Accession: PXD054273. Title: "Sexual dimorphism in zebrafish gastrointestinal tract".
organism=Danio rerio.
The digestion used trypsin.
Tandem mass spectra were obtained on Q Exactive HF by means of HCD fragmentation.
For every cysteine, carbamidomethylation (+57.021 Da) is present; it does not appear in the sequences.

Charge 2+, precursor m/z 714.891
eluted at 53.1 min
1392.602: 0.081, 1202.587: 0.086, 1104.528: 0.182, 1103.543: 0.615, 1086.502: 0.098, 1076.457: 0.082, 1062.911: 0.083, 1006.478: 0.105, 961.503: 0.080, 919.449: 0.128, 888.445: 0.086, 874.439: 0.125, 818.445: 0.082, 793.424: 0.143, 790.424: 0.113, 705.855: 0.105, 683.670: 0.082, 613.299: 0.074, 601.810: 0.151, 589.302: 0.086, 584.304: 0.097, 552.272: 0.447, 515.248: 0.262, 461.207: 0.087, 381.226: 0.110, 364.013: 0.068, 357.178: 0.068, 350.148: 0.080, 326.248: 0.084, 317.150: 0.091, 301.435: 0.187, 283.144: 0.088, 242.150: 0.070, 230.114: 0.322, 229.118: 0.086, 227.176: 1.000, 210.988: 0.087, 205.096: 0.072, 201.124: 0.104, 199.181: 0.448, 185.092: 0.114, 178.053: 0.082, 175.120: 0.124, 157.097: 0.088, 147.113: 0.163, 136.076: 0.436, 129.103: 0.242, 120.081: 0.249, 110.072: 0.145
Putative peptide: LIVPSEFKPTSPN (0.99)
Formula: C66H105N15O20; Calculated mass: 1427.7660 Da; Explained intensity: 57%; Cleavages seen: 8 of 12; Measured neutral mass: 1427.767 Da; Specificity: one end was not made by the enzyme; Residues the ladder does not order: F7-K8, P9-T10, P12-N13
Peak labels: 230.114 = y2+; 317.150 = y3+; 515.248 = y5+; 790.424 = y7+; 919.449 = y8+; 1006.478 = y9+; 1103.543 = y10+; 552.272 = y10++; 1202.587 = y11+; 601.810 = y11++; 227.176 = b2+; 326.248 = b3+; 1086.502 = y10-NH3+; 199.181 = a2+; 157.097 = internal-PS-CO; 185.092 = internal-PS; 461.207 = internal-PSEF; 589.302 = internal-PSEFK; 120.081 = immonium F